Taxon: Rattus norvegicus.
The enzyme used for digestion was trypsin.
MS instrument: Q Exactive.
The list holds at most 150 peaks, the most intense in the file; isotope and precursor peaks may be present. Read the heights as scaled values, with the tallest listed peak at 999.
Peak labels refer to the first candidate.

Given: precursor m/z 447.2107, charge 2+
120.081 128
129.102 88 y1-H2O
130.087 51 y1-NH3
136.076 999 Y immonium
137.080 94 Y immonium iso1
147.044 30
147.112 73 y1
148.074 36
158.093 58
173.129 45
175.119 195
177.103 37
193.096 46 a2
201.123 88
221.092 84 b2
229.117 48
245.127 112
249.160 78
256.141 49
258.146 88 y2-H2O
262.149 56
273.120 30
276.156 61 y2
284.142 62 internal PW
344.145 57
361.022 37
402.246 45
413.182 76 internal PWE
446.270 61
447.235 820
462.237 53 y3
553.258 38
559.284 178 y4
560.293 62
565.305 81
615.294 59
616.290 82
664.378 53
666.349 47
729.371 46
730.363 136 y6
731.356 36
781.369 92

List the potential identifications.
YGNPWEK, almost certain, 99%

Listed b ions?
b2.

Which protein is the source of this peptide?
Glycogen phosphorylase, muscle form (Pygm, P09812), residues 186 to 192; number of other genes with the same peptide: 2.

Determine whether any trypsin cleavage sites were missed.
Missed cleavages: none.